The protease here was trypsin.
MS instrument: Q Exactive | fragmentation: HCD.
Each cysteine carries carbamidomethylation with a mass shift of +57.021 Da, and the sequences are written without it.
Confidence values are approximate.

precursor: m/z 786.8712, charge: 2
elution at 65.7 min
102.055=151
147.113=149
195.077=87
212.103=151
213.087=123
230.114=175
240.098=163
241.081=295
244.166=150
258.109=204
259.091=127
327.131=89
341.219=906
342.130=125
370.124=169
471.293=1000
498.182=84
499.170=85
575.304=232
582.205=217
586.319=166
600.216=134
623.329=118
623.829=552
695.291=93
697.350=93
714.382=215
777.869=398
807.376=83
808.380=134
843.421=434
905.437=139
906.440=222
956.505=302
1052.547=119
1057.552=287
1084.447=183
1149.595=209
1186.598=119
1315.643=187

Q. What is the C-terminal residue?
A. K, lysine.

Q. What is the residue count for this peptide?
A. 13 amino acid residues.

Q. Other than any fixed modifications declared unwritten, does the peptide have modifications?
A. Negative.

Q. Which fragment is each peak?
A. 147.113 -> y(1) | 471.293 -> y(4) | 586.319 -> y(5) | 714.382 -> y(6) | 843.421 -> y(7) | 956.505 -> y(8) | 1057.552 -> y(9) | 1186.598 -> y(10) | 1315.643 -> y(11) | 258.109 -> b(2) | 697.350 -> y(6)-NH3 | 240.098 -> b(2)-H2O | 241.081 -> b(2)-NH3 | 370.124 -> b(3)-NH3 | 498.182 -> b(4)-H2O | 499.170 -> b(4)-NH3 | 600.216 -> b(5)-NH3 | 1084.447 -> b(9)-H2O | 230.114 -> a(2) | 777.869 -> p-H2O++ | 212.103 -> int(PN) | 213.087 -> int(DP) | 259.091 -> int(EE) | 327.131 -> int(DPN) | 102.055 -> immonium E

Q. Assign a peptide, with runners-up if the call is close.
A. QEEETLEQDPNLK, probability 0.99

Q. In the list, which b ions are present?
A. b2.